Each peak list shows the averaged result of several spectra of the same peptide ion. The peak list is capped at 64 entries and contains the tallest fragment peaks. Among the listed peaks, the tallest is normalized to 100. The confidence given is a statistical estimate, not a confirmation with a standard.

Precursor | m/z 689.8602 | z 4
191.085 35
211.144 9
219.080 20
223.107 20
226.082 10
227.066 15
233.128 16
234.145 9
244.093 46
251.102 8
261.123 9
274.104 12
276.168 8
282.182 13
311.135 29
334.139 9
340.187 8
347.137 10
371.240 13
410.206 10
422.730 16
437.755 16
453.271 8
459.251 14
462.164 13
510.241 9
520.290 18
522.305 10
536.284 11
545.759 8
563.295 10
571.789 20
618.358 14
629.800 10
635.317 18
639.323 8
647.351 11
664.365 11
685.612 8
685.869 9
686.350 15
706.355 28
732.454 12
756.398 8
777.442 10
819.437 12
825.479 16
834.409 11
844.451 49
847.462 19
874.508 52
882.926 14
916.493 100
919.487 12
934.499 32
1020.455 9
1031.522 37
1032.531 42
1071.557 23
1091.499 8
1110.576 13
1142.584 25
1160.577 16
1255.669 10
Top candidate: Q(pyro)AQVVM(ox)HDQAPALIIAHSTVFEPVR
Estimated confidence: 90%
Competing matches: n/a
Modified residues: cyclisation to pyroglutamate on Q1 and oxidation on M6
Theoretical neutral mass: 2755.4116 Da
Bond coverage: 10 of 24
Protein's organism: Escherichia coli
Ion assignments: y8-H2O (916.493), y8 (934.499), b3 (311.135), y10 (1142.584), y9 (1071.557), y10++ (571.789), y7 (847.462), y15++ (825.479), y8-NH3++ (459.251), y3 (371.240), int(PAL) (282.182), parent+++ (919.487), y9++ (536.284), y5 (647.351), b16-H2O++ (834.409), y10-NH3++ (563.295), b4 (410.206), y11 (1255.669), parent-NH3++++ isotope (685.869), parent-NH3++++ (685.612)

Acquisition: Sample from Escherichia coli. Fragmentation: HCD.